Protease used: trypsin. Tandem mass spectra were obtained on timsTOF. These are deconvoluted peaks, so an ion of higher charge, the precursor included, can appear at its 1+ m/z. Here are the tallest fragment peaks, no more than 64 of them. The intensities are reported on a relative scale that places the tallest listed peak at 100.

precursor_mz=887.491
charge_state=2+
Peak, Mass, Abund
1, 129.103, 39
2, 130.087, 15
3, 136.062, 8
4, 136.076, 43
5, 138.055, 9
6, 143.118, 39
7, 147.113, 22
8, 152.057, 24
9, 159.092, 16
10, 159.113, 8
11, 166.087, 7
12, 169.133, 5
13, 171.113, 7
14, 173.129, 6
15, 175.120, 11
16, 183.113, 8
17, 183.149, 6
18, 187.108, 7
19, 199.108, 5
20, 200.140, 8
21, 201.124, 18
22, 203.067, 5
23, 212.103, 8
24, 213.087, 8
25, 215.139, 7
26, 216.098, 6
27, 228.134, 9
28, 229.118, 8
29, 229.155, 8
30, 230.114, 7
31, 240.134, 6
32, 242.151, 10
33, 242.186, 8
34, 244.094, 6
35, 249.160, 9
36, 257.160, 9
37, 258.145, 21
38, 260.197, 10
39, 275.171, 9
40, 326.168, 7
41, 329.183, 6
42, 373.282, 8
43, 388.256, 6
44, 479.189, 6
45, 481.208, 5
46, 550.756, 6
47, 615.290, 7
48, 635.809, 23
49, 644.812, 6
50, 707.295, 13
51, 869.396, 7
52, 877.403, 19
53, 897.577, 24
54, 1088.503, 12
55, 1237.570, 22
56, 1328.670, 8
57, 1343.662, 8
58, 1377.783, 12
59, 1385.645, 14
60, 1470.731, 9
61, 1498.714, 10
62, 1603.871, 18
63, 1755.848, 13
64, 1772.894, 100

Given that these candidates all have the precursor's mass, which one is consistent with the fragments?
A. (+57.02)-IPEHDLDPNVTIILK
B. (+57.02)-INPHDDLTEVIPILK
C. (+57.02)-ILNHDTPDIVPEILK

Selected: A, (+57.02)-IPEHDLDPNVTIILK. How many b and y ions does each candidate match? 10 for A, 5 for B and 5 for C.

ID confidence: highly likely
Identified fragments: y1-H2O at 129.103, y1-NH3 at 130.087, a1 at 143.118, y1 at 147.113, b1 at 171.113, y2-H2O at 242.186, y2 at 260.197, y3 at 373.282, int(PEHD) at 479.189, int(HDLD) at 481.208, b11-H2O 2+ at 635.809, b11 2+ at 644.812, b7 at 877.403, y8 at 897.577, b9 at 1088.503, y12 at 1377.783, y14 at 1603.871